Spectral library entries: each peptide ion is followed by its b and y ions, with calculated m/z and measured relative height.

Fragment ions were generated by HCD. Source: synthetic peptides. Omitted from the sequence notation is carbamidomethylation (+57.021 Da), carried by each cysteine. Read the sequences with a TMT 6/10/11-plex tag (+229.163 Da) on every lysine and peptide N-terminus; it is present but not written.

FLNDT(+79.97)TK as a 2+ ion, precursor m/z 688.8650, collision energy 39
376.276: 999 [y1]
377.239: 959 [b1]
477.323: 569 [y2]
490.323: 400 [b2]
604.366: 310 [b3]
719.393: 529 [b4]

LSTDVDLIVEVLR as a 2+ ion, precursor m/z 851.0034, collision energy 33
175.119: 529 [y1]
288.203: 60 [y2]
343.254: 509 [b1]
387.271: 280 [y3]
430.286: 240 [b2]
531.334: 70 [b3]
615.382: 50 [y5]
646.361: 659 [b4]
728.466: 50 [y6]
745.429: 50 [b5]
841.551: 759 [y7]
860.456: 999 [b6]
956.578: 150 [y8]
973.540: 569 [b7]
1055.646: 589 [y9]
1086.624: 430 [b8]
1170.673: 140 [y10]
1185.693: 80 [b9]
1271.721: 200 [y11]
1314.735: 260 [b10]
1358.753: 729 [y12]
1413.804: 60 [b11]

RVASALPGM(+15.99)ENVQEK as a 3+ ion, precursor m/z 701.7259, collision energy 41
193.639: 20 [b1^2+]
278.692: 10 [b3^2+]
317.192: 30 [y3^2+]
322.208: 110 [b4^2+]
357.727: 280 [b5^2+]
376.276: 909 [y1]
386.271: 160 [b1]
414.269: 420 [b6^2+]
462.795: 230 [b7^2+]
485.340: 20 [b2]
491.306: 609 [b8^2+]
505.318: 739 [y2]
556.377: 30 [b3]
564.823: 120 [b9^2+]
629.345: 100 [b10^2+]
633.377: 999 [y3]
643.409: 150 [b4]
714.446: 739 [b5]
732.445: 360 [y4]
827.530: 859 [b6]
846.488: 210 [y5]
975.531: 110 [y6]
981.604: 210 [b8]

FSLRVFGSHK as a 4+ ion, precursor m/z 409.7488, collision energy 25
257.171: 470 [y2^2+]
300.687: 40 [y3^2+]
329.198: 40 [y4^2+]
367.232: 70 [b4^2+]
376.276: 999 [y1]
377.239: 20 [b1]
402.732: 110 [y5^2+]
416.766: 30 [b5^2+]
420.907: 180 [b9^3+]
452.266: 100 [y6^2+]
464.271: 80 [b2]
490.300: 40 [b6^2+]
513.335: 70 [y2]
518.811: 220 [b7^2+]
562.327: 959 [b8^2+]
577.355: 30 [b3]
630.375: 40 [y9^2+]
630.856: 40 [b9^2+]

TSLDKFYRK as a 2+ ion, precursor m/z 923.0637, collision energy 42
331.218: 370 [b1]
376.276: 999 [y1]
418.250: 460 [b2]
421.758: 130 [y4^2+]
531.334: 190 [b3]
600.387: 619 [y5^2+]
646.361: 869 [b4]
657.900: 110 [y6^2+]
695.440: 170 [y3]
714.442: 180 [y7^2+]
842.509: 430 [y4]
1003.619: 230 [b5]
1150.687: 110 [b6]
1199.766: 400 [y5]
1314.793: 220 [y6]
1427.877: 120 [y7]

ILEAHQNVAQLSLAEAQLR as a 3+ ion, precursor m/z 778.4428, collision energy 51
175.119: 190 [y1]
288.203: 30 [y2]
343.254: 440 [b1]
397.242: 120 [b5^2+]
416.262: 10 [y3]
456.338: 360 [b2]
461.271: 100 [b6^2+]
487.299: 90 [y4]
518.293: 60 [b7^2+]
567.827: 10 [b8^2+]
585.381: 999 [b3]
616.341: 20 [y5]
656.418: 649 [b4]
687.378: 30 [y6]
793.477: 70 [b5]
800.462: 10 [y7]
887.495: 30 [y8]
1000.579: 10 [y9]

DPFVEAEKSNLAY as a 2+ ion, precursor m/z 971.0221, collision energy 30
345.197: 999 [b1]
442.250: 20 [b2]
589.318: 90 [b3]
687.887: 140 [b8^2+]
688.387: 190 [b4]
731.403: 100 [b9^2+]
788.425: 360 [b10^2+]
798.927: 50 [y12^2+]
817.429: 130 [b5]
844.967: 619 [b11^2+]
880.485: 779 [b12^2+]
888.466: 60 [b6]
924.535: 100 [y6]
1017.509: 70 [b7]
1053.578: 40 [y7]
1124.615: 90 [y8]
1253.657: 90 [y9]
1352.726: 30 [y10]
1499.794: 20 [y11]
1596.847: 190 [y12]

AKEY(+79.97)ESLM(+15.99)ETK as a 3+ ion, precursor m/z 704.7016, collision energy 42
301.207: 360 [b1]
329.736: 250 [b2^2+]
376.276: 999 [y1]
394.258: 649 [b3^2+]
477.323: 939 [y2]
515.772: 260 [b4^2+]
580.294: 470 [b5^2+]
606.366: 639 [y3]
623.810: 440 [b6^2+]
658.465: 80 [b2]
680.352: 170 [b7^2+]
753.401: 60 [y4]
753.869: 40 [b8^2+]
787.508: 70 [b3]
866.485: 30 [y5]
1030.537: 30 [b4]
1159.580: 50 [b5]
1246.612: 40 [b6]

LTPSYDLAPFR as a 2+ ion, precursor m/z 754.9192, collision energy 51
175.119: 949 [y1]
322.187: 80 [y2]
343.254: 999 [b1]
419.240: 320 [y3]
444.302: 579 [b2]
490.277: 150 [y4]
541.355: 10 [b3]
603.361: 380 [y5]
628.387: 210 [b4]
718.388: 30 [y6]
791.450: 30 [b5]
906.477: 200 [b6]
968.484: 10 [y8]
1065.536: 20 [y9]

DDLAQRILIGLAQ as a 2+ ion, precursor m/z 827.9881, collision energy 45
147.076: 60 [y1]
218.114: 50 [y2]
345.197: 330 [b1]
460.224: 999 [b2]
464.756: 430 [b6^2+]
521.298: 120 [b7^2+]
573.308: 589 [b3]
577.840: 140 [b8^2+]
634.382: 60 [b9^2+]
644.345: 679 [b4]
662.893: 200 [b10^2+]
719.435: 40 [b11^2+]
754.954: 30 [b12^2+]
772.404: 260 [b5]
928.505: 50 [b6]
1011.631: 20 [y9]
1041.589: 20 [b7]
1082.668: 50 [y10]
1154.673: 20 [b8]
1195.752: 190 [y11]
1310.779: 100 [y12]
1324.779: 30 [b10]

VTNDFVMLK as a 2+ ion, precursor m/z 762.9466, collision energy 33
329.239: 779 [b1]
376.276: 999 [y1]
430.286: 260 [b2]
489.360: 400 [y2]
544.329: 140 [b3]
620.400: 589 [y3]
659.356: 969 [b4]
719.469: 220 [y4]
806.425: 360 [b5]
866.537: 549 [y5]
905.493: 340 [b6]
981.564: 130 [y6]
1036.533: 270 [b7]
1095.607: 130 [y7]
1149.618: 180 [b8]
1196.655: 360 [y8]

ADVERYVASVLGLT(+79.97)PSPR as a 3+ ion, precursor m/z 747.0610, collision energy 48
175.119: 490 [y1]
272.172: 609 [y2]
301.207: 320 [b1]
359.204: 220 [y3]
400.727: 130 [b5^2+]
416.234: 999 [b2]
456.257: 929 [y4]
515.303: 490 [b3]
610.827: 480 [b9^2+]
644.345: 400 [b4]
660.361: 250 [b10^2+]
745.414: 140 [b12^2+]

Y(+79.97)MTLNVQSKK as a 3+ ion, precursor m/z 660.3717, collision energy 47
367.270: 50 [y2^2+]
376.276: 819 [y1]
410.786: 120 [y3^2+]
473.200: 999 [b1]
474.816: 130 [y4^2+]
524.350: 80 [y5^2+]
604.240: 410 [b2]
637.913: 60 [y7^2+]
688.437: 40 [y8^2+]
705.288: 450 [b3]
733.534: 80 [y2]
753.958: 40 [y9^2+]
818.372: 190 [b4]
820.566: 200 [y3]
932.415: 420 [b5]
948.624: 110 [y4]
1031.483: 90 [b6]
1047.693: 30 [y5]
1274.820: 30 [y7]